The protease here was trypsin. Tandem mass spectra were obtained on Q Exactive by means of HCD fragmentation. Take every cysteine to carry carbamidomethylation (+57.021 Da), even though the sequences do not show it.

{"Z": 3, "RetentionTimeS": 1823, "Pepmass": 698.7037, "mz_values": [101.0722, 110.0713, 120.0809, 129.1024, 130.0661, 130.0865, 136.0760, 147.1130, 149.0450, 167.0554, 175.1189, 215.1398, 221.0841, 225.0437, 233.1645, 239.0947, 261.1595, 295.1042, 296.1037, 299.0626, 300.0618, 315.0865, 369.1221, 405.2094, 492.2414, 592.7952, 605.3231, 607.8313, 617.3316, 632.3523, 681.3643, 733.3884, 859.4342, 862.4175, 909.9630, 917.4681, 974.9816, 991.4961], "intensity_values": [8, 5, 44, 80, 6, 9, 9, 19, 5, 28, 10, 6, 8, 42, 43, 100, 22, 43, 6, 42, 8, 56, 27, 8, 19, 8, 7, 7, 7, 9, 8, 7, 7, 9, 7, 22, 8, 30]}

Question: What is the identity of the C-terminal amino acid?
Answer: Lysine (K)

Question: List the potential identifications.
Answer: IFSQRPFDKLEQLSSGNK (confidence 98%)

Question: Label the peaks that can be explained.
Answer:
ion	m/z
imm Q	101.0722
imm F	120.0809
y1-H2O	129.1024
y1-NH3	130.0865
y1	147.1130
a2	233.1645
b2	261.1595
y4	405.2094
y5	492.2414
y6	605.3231
b5	632.3523
b11^2+	681.3643
y7	733.3884
b8	991.4961

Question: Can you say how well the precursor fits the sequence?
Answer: Calculated m/z 698.7041 implies an error of -0.6 ppm.

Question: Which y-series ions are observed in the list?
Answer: y1, y4, y5, y6 and y7.